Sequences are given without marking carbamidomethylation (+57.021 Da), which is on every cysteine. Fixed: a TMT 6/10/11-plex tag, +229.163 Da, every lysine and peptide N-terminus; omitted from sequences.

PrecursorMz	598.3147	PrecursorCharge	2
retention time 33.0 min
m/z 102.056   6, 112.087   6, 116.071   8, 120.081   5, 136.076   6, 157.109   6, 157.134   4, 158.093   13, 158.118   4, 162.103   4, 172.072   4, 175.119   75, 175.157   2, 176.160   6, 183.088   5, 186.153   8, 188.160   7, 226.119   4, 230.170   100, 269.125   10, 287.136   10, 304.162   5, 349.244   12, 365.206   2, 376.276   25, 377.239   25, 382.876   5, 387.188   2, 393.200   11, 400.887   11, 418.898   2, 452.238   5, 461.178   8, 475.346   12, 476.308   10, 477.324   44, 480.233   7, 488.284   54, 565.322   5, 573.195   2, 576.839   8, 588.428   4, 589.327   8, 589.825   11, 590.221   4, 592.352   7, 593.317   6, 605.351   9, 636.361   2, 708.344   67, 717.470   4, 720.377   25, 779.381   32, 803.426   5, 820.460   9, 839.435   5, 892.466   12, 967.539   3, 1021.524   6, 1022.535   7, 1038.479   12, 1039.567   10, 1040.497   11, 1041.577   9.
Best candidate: M[Dioxidation]SLDAIER
Estimated probability: 0.90
PTMs: dioxidation on M1
Chemical formula: C46[13C]4H87N12[15N]O18S
Mass error: +2.6 ppm
Matched intensity: 52%
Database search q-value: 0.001
Protein match: Carnitine O-palmitoyltransferase 1, muscle isoform (Cpt1b, Q924X2)
Position in protein: 407-414
Species: Mus musculus
Precursor neutral mass: 1194.615 Da
Stretches of unproven order: none
Identified fragments:
102.056,immonium E
112.087,immonium R-17
157.109,y1-18
158.093,y1-17
175.119,y1
230.170,cleaved tag
287.136,y2-17
304.162,y2
365.206,a1
387.188,int. SLDA
393.200,b1
452.238,a2
480.233,b2
488.284,y4
565.322,a3
593.317,b3
708.344,b4
779.381,b5
803.426,y7
892.466,b6

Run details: The biological material was derived from Mus musculus. The protease used was trypsin. The fragmentation method was HCD, and the measurements were made on Q Exactive.